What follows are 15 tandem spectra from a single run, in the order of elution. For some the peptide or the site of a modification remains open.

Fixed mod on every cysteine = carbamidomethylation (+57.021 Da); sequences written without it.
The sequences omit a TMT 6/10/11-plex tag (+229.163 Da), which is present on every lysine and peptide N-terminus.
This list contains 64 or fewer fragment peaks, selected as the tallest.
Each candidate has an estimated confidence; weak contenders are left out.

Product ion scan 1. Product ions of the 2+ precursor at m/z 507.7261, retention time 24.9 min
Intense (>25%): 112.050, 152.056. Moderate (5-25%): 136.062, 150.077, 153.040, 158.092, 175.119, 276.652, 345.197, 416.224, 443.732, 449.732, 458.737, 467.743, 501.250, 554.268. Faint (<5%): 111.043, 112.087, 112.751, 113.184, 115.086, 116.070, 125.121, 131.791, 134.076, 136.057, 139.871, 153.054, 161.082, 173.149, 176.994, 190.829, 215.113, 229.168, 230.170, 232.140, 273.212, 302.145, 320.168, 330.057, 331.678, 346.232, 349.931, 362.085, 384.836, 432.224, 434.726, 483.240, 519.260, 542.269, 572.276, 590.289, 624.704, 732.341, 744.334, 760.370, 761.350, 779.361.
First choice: DSS(+79.97)PSGR
Estimated probability: 95%
What each peak is: 175.119 -> y1 | 232.140 -> y2 | 416.224 -> y4 | 345.197 -> b1 | 432.224 -> b2 | 158.092 -> y1-17 | 215.113 -> y2-17 | 302.145 -> y3-17 | 572.276 -> y6-98 | 501.250 -> b3-98 | 458.737 -> precursor-98^2+ | 112.087 -> imm R-17 | 230.170 -> cleaved tag

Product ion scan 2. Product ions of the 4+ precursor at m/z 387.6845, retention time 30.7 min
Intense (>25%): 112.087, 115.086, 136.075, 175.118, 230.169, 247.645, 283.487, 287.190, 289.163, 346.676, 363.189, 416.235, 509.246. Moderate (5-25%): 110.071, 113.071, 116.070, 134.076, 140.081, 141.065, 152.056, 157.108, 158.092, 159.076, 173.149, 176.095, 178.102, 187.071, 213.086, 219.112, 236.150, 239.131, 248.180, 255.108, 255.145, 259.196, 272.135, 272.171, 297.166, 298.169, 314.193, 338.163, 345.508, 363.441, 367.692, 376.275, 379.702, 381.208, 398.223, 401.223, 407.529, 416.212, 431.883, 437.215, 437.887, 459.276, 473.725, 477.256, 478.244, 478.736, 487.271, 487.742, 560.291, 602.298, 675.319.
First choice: GEADRDT(+79.97)YRR
Estimated probability: 99%
What each peak is: 175.118 -> y1 | 247.645 -> y3^2+ | 287.190 -> b1 | 416.235 -> b2 | 487.271 -> b3 | 602.298 -> b4 | 379.702 -> b5^2+ | 437.215 -> b6^2+ | 157.108 -> y1-18 | 158.092 -> y1-17 | 314.193 -> y2-17 | 477.256 -> y3-17 | 239.131 -> y3-17^2+ | 289.163 -> y4-98^2+ | 346.676 -> y5-98^2+ | 398.223 -> b2-18 | 478.736 -> b7-98^2+ | 259.196 -> a1 | 459.276 -> a3 | 363.189 -> precursor-98^4+ | 159.076 -> internal AD-28 | 187.071 -> internal AD | 272.135 -> internal DR | 112.087 -> imm R-17 | 136.075 -> imm Y | 230.169 -> cleaved tag | 363.441 -> precursor-98^4+ isotope

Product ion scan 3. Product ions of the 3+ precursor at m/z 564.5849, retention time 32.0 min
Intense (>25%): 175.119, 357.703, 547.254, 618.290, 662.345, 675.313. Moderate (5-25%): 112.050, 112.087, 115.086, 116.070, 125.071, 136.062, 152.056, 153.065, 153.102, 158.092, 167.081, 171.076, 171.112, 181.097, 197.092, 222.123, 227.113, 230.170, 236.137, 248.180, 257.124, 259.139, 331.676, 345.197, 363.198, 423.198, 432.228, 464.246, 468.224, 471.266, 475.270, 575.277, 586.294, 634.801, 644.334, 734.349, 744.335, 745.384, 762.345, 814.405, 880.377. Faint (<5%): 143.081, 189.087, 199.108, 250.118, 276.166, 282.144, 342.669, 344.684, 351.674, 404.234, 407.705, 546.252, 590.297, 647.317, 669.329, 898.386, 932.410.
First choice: DSDAGSST(+79.97)PTTSTR
Estimated probability: 95%
What each peak is: 175.119 -> y1 | 276.166 -> y2 | 363.198 -> y3 | 464.246 -> y4 | 662.345 -> y6 | 331.676 -> y6^2+ | 345.197 -> b1 | 432.228 -> b2 | 547.254 -> b3 | 618.290 -> b4 | 675.313 -> b5 | 762.345 -> b6 | 158.092 -> y1-17 | 259.139 -> y2-17 | 644.334 -> y6-18 | 745.384 -> y7-98 | 744.335 -> b6-18 | 932.410 -> b8-98 | 404.234 -> a2 | 590.297 -> a4 | 647.317 -> a5 | 734.349 -> a6 | 171.076 -> internal TS-18 | 171.112 -> internal PT-28 | 181.097 -> internal PT-18 | 189.087 -> internal TS | 199.108 -> internal PT | 112.087 -> imm R-17 | 230.170 -> cleaved tag

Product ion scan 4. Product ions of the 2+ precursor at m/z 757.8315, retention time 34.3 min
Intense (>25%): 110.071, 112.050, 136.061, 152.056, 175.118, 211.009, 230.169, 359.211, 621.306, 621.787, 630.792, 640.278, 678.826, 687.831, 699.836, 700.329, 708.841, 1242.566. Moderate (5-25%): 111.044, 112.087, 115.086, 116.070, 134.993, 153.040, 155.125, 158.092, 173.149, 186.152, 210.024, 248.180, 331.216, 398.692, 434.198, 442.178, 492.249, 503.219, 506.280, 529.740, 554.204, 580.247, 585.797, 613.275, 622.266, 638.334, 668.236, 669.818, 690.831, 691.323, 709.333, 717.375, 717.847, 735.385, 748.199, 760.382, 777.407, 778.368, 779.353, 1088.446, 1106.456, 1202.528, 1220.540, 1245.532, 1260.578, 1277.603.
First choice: EFDRHS(+79.97)GSDR
Estimated probability: 98%
What each peak is: 175.118 -> y1 | 434.198 -> y4 | 359.211 -> b1 | 506.280 -> b2 | 621.306 -> b3 | 777.407 -> b4 | 158.092 -> y1-17 | 503.219 -> y5-98 | 640.278 -> y6-98 | 398.692 -> y7-98^2+ | 529.740 -> y9-98^2+ | 760.382 -> b4-17 | 492.249 -> b6-98^2+ | 1242.566 -> b9-98 | 621.787 -> b9-98^2+ | 331.216 -> a1 | 708.841 -> precursor-98^2+ | 110.071 -> imm H | 112.087 -> imm R-17 | 230.169 -> cleaved tag

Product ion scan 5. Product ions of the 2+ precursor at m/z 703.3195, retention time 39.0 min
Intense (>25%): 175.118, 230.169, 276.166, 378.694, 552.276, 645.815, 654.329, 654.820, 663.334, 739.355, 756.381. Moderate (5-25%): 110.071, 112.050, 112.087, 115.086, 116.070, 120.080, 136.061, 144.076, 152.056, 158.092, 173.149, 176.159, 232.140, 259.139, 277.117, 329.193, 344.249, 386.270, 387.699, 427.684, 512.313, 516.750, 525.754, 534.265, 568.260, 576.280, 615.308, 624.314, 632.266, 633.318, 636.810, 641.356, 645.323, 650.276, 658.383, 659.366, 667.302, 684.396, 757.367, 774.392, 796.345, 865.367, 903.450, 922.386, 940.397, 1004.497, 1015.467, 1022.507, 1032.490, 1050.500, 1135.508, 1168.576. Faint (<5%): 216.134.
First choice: RGS(+79.97)EDFETR
Estimated probability: 99%
What each peak is: 175.118 -> y1 | 276.166 -> y2 | 552.276 -> y4 | 667.302 -> y5 | 796.345 -> y6 | 386.270 -> b1 | 427.684 -> b5^2+ | 158.092 -> y1-17 | 259.139 -> y2-17 | 534.265 -> y4-18 | 650.276 -> y5-17 | 865.367 -> y7-98 | 922.386 -> y8-98 | 512.313 -> b3-98 | 641.356 -> b4-98 | 756.381 -> b5-98 | 378.694 -> b5-98^2+ | 903.450 -> b6-98 | 1032.490 -> b7-98 | 516.750 -> b7-98^2+ | 654.329 -> precursor-98^2+ | 277.117 -> internal FE | 112.087 -> imm R-17 | 120.080 -> imm F | 230.169 -> cleaved tag

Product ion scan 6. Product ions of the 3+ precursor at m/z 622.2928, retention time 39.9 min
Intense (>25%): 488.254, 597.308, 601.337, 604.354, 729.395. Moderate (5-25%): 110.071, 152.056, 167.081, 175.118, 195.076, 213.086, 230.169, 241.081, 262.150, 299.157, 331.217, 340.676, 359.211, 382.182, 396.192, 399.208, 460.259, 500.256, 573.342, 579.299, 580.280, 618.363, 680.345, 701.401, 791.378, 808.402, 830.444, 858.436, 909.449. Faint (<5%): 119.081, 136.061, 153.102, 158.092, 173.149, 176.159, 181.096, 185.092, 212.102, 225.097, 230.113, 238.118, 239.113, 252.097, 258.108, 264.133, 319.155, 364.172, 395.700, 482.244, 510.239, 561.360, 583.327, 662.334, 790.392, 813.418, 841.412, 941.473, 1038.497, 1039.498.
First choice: EEIQETQT(+79.97)PTHSR
Estimated probability: 99%
What each peak is: 175.118 -> y1 | 262.150 -> y2 | 399.208 -> y3 | 500.256 -> y4 | 597.308 -> y5 | 299.157 -> y5^2+ | 359.211 -> b1 | 488.254 -> b2 | 601.337 -> b3 | 729.395 -> b4 | 858.436 -> b5 | 158.092 -> y1-17 | 382.182 -> y3-17 | 482.244 -> y4-18 | 579.299 -> y5-18 | 580.280 -> y5-17 | 680.345 -> y6-98 | 340.676 -> y6-98^2+ | 808.402 -> y7-98 | 909.449 -> y8-98 | 1038.497 -> y9-98 | 583.327 -> b3-18 | 841.412 -> b5-17 | 941.473 -> b6-18 | 331.217 -> a1 | 460.259 -> a2 | 573.342 -> a3 | 701.401 -> a4 | 830.444 -> a5 | 212.102 -> internal TQ-18 | 225.097 -> internal HS | 230.113 -> internal TQ | 239.113 -> internal TH | 258.108 -> internal QE | 110.071 -> imm H | 230.169 -> cleaved tag | 1039.498 -> y9-98 isotope

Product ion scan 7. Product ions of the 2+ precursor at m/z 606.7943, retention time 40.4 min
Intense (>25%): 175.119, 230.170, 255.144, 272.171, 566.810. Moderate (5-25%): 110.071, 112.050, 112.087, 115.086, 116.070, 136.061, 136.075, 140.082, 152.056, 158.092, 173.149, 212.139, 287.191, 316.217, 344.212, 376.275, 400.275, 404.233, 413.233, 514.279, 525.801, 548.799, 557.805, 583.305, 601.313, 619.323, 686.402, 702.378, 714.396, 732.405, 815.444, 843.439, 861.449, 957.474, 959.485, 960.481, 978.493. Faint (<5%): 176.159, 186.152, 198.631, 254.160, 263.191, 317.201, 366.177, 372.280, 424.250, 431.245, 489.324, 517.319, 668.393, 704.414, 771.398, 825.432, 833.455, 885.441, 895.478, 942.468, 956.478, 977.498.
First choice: NS(+79.97)TSIEPR
Estimated probability: 80%
Alternative assignments: NSTS(+79.97)IEPR (prob. 10%); NST(+79.97)SIEPR (prob. 10%)
The fragments leave the site open.
What each peak is (best match): 175.119 -> y1 | 272.171 -> y2 | 702.378 -> y6 | 344.212 -> b1 | 158.092 -> y1-17 | 254.160 -> y2-18 | 255.144 -> y2-17 | 771.398 -> y7-98 | 413.233 -> b2-98 | 514.279 -> b3-98 | 601.313 -> b4-98 | 714.396 -> b5-98 | 843.439 -> b6-98 | 316.217 -> a1 | 557.805 -> precursor-98^2+ | 112.087 -> imm R-17 | 230.170 -> cleaved tag

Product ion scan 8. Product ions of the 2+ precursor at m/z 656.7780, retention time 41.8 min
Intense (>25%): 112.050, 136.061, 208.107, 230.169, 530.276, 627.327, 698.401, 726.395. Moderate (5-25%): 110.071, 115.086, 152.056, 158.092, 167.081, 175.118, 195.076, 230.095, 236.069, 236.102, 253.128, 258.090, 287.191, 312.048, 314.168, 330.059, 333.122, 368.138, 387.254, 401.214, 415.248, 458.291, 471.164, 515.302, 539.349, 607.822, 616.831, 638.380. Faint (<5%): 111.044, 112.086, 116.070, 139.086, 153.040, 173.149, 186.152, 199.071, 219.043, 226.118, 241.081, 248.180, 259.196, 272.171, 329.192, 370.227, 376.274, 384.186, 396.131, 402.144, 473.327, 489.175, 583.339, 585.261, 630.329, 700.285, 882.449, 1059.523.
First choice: GQDPVSS(+79.97)PCG
Estimated probability: 95%
What each peak is: 236.069 -> y2 | 333.122 -> y3 | 287.191 -> b1 | 415.248 -> b2 | 530.276 -> b3 | 627.327 -> b4 | 726.395 -> b5 | 402.144 -> y4-98 | 489.175 -> y5-98 | 882.449 -> b7-98 | 259.196 -> a1 | 387.254 -> a2 | 698.401 -> a5 | 230.169 -> cleaved tag

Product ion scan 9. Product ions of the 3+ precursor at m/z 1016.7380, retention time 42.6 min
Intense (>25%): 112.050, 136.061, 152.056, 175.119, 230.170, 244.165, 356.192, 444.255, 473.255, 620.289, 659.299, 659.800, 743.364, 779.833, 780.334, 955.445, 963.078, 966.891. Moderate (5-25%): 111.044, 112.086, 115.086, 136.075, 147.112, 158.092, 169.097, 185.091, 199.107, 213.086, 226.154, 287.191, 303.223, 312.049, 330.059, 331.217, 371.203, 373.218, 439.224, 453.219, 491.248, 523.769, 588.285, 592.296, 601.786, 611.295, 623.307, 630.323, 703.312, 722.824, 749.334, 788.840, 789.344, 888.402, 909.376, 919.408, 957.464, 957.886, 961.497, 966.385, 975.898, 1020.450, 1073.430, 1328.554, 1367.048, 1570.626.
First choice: TCEERPAEDGS(+79.97)DEEDPDSM(+15.99)EAPTR
Estimated probability: 50%
Alternative assignments: TCEERPAEDGSDEEDPDS(+79.97)M(+15.99)EAPTR (prob. 50%)
The fragments leave the site open.
What each peak is (best match): 175.119 -> y1 | 373.218 -> y3 | 444.255 -> y4 | 331.217 -> b1 | 491.248 -> b2 | 620.289 -> b3 | 749.334 -> b4 | 453.219 -> b5^2+ | 601.786 -> b8^2+ | 659.299 -> b9^2+ | 158.092 -> y1-17 | 356.192 -> y3-17 | 703.312 -> y6-17 | 743.364 -> y7-64 | 955.445 -> y9-64 | 1328.554 -> y12-64 | 888.402 -> b5-17 | 779.833 -> b12-98^2+ | 966.385 -> b15-98^2+ | 303.223 -> a1 | 592.296 -> a3 | 112.086 -> imm R-17 | 230.170 -> cleaved tag | 659.800 -> b9^2+ isotope | 780.334 -> b12-98^2+ isotope

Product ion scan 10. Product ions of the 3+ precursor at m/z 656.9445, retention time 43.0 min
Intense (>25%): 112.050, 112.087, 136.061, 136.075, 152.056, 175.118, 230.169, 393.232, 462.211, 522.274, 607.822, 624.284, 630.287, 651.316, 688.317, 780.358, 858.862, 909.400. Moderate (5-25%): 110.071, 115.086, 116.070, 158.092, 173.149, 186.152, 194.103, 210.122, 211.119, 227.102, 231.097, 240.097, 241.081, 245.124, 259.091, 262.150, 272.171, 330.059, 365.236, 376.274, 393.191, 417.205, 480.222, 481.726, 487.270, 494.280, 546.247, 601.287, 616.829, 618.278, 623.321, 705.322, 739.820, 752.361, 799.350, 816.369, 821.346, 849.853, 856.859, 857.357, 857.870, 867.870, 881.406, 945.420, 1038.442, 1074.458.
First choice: YEEEEEQSRS(+79.97)MSR
Estimated probability: 55%
Alternative assignments: YEEEEEQS(+79.97)RSMSR (prob. 40%)
The fragments leave the site open.
What each peak is (best match): 175.118 -> y1 | 262.150 -> y2 | 393.191 -> y3 | 393.232 -> b1 | 522.274 -> b2 | 651.316 -> b3 | 780.358 -> b4 | 909.400 -> b5 | 1038.442 -> b6 | 705.322 -> b9^2+ | 158.092 -> y1-17 | 245.124 -> y2-17 | 462.211 -> y4-98 | 417.205 -> y7-98^2+ | 481.726 -> y8-98^2+ | 546.247 -> y9-98^2+ | 365.236 -> a1 | 494.280 -> a2 | 623.321 -> a3 | 752.361 -> a4 | 881.406 -> a5 | 624.284 -> precursor-98^3+ | 231.097 -> internal EE-28 | 241.081 -> internal EE-18 | 259.091 -> internal EE | 112.087 -> imm R-17 | 136.075 -> imm Y | 230.169 -> cleaved tag

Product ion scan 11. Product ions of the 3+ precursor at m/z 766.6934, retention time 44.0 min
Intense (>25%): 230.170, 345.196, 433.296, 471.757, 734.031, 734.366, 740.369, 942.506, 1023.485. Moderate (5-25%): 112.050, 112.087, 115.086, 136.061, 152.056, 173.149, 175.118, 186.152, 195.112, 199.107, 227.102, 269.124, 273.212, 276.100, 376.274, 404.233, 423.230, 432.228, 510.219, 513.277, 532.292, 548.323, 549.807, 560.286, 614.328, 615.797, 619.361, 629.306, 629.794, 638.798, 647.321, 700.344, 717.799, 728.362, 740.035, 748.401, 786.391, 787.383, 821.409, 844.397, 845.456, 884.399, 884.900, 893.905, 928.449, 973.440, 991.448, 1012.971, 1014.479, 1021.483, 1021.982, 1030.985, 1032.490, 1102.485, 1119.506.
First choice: DSQSAS(+79.97)GEERPPEADGK
Estimated probability: 60%
Alternative assignments: DSQS(+79.97)ASGEERPPEADGK (prob. 40%)
The fragments leave the site open.
What each peak is (best match): 376.274 -> y1 | 433.296 -> y2 | 548.323 -> y3 | 619.361 -> y4 | 748.401 -> y5 | 845.456 -> y6 | 423.230 -> y6^2+ | 942.506 -> y7 | 471.757 -> y7^2+ | 549.807 -> y8^2+ | 614.328 -> y9^2+ | 345.196 -> b1 | 432.228 -> b2 | 560.286 -> b3 | 647.321 -> b4 | 928.449 -> y16-98^2+ | 629.306 -> b4-18 | 700.344 -> b5-18 | 787.383 -> b6-98 | 844.397 -> b7-98 | 973.440 -> b8-98 | 1102.485 -> b9-98 | 629.794 -> b10-98^2+ | 884.399 -> b15-98^2+ | 404.233 -> a2 | 532.292 -> a3 | 734.031 -> precursor-98^3+ | 195.112 -> internal PP | 199.107 -> internal PE-28 | 227.102 -> internal PE | 510.219 -> internal PPEAD | 112.087 -> imm R-17 | 230.170 -> cleaved tag | 734.366 -> precursor-98^3+ isotope | 884.900 -> b15-98^2+ isotope

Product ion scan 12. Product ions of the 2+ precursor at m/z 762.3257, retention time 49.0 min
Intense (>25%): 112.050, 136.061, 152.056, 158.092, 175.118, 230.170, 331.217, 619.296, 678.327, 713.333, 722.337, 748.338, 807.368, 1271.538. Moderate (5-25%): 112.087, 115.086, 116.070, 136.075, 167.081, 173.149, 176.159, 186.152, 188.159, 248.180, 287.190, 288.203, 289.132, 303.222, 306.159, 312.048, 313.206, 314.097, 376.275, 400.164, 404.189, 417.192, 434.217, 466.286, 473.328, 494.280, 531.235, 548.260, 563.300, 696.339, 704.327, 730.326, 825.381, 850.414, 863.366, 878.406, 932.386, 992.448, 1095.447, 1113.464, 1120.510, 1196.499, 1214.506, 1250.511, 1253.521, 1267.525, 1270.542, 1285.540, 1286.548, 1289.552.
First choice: TYS(+79.97)DEANQMR
Estimated probability: 99%
What each peak is: 175.118 -> y1 | 306.159 -> y2 | 434.217 -> y3 | 548.260 -> y4 | 619.296 -> y5 | 748.338 -> y6 | 863.366 -> y7 | 331.217 -> b1 | 494.280 -> b2 | 158.092 -> y1-17 | 289.132 -> y2-17 | 417.192 -> y3-17 | 531.235 -> y4-17 | 730.326 -> y6-18 | 932.386 -> y8-98 | 1095.447 -> y9-98 | 563.300 -> b3-98 | 678.327 -> b4-98 | 807.368 -> b5-98 | 878.406 -> b6-98 | 992.448 -> b7-98 | 1120.510 -> b8-98 | 303.222 -> a1 | 466.286 -> a2 | 713.333 -> precursor-98^2+ | 112.087 -> imm R-17 | 136.075 -> imm Y | 230.170 -> cleaved tag

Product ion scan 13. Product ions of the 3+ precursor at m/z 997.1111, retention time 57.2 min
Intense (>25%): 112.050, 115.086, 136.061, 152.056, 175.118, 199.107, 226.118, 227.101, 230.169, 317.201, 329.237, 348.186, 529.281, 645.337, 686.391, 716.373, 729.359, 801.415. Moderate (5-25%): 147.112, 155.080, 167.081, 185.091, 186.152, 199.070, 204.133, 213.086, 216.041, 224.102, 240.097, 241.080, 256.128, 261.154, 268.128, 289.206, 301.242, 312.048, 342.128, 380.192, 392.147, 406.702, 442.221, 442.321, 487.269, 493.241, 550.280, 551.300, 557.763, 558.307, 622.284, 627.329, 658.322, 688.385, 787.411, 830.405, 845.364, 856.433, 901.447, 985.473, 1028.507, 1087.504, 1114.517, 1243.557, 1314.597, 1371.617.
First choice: SPDEATAADQESEDDLS(+79.97)ASRTSLER
Estimated probability: 25%
Alternative assignments: SPDEATAADQESEDDLSAS(+79.97)RTSLER (prob. 25%); SPDEATAADQESEDDLSASRTS(+79.97)LER (prob. 20%); SPDEATAADQESEDDLSASRT(+79.97)SLER (prob. 20%)
The fragments leave the site open.
What each peak is (best match): 175.118 -> y1 | 1314.597 -> y11 | 317.201 -> b1 | 529.281 -> b3 | 658.322 -> b4 | 729.359 -> b5 | 830.405 -> b6 | 901.447 -> b7 | 1087.504 -> b9 | 551.300 -> y10-98^2+ | 289.206 -> a1 | 230.169 -> cleaved tag

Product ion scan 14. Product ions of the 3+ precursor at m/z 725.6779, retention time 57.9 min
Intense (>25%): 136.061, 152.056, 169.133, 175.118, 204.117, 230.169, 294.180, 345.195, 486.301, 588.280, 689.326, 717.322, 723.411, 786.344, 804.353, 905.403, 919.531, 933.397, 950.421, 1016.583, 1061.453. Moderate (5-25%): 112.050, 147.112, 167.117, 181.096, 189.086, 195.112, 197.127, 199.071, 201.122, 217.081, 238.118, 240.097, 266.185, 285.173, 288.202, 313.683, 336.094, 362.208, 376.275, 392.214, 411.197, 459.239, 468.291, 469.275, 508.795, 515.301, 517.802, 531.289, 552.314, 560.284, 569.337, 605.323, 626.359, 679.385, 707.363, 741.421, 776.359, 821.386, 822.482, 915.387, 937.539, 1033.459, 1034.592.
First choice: DNEESEQPPVPGT(+79.97)PTLR
Estimated probability: 99%
What each peak is: 175.118 -> y1 | 288.202 -> y2 | 486.301 -> y4 | 821.386 -> y7 | 411.197 -> y7^2+ | 345.195 -> b1 | 459.239 -> b2 | 588.280 -> b3 | 717.322 -> b4 | 804.353 -> b5 | 933.397 -> b6 | 1061.453 -> b7 | 468.291 -> y4-18 | 469.275 -> y4-17 | 569.337 -> y5-98 | 285.173 -> y5-98^2+ | 626.359 -> y6-98 | 313.683 -> y6-98^2+ | 723.411 -> y7-98 | 362.208 -> y7-98^2+ | 822.482 -> y8-98 | 919.531 -> y9-98 | 1016.583 -> y10-98 | 508.795 -> y10-98^2+ | 786.344 -> b5-18 | 915.387 -> b6-18 | 560.284 -> a3 | 689.326 -> a4 | 776.359 -> a5 | 905.403 -> a6 | 1033.459 -> a7 | 167.117 -> internal PP-28 | 169.133 -> internal PV-28 | 189.086 -> internal ES-28 | 195.112 -> internal PP | 197.127 -> internal PV | 199.071 -> internal ES-18 | 217.081 -> internal ES | 294.180 -> internal PPV | 336.094 -> internal PGT(+79.97) | 230.169 -> cleaved tag

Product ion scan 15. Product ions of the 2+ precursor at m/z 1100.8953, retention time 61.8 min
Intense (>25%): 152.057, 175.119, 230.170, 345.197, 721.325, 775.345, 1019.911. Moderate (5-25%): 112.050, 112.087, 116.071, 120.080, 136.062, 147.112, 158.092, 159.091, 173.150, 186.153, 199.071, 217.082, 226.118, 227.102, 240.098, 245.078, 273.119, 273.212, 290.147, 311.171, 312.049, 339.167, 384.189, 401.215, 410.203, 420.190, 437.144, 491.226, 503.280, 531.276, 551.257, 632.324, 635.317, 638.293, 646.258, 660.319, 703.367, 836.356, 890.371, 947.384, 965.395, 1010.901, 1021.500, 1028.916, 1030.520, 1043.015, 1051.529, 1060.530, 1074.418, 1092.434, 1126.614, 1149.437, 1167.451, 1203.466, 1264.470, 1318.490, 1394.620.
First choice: DWEDDS(+79.97)DEDM(+15.99)SNFDR
Estimated probability: 95%
What each peak is: 175.119 -> y1 | 290.147 -> y2 | 551.257 -> y4 | 638.293 -> y5 | 345.197 -> b1 | 531.276 -> b2 | 660.319 -> b3 | 775.345 -> b4 | 890.371 -> b5 | 158.092 -> y1-17 | 273.119 -> y2-17 | 420.190 -> y3-17 | 721.325 -> y6-64 | 836.356 -> y7-64 | 965.395 -> y8-64 | 1074.418 -> b7-98 | 1203.466 -> b8-98 | 1318.490 -> b9-98 | 503.280 -> a2 | 632.324 -> a3 | 112.087 -> imm R-17 | 120.080 -> imm F | 159.091 -> imm W | 230.170 -> cleaved tag

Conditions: The sample originates from Homo sapiens. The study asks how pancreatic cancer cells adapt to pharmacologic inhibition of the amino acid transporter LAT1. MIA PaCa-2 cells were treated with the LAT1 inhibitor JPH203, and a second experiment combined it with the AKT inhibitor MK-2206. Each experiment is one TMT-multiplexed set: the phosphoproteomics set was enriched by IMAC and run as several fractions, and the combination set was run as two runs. Peptides were generated by digestion with trypsin. The instrument used was Q Exactive.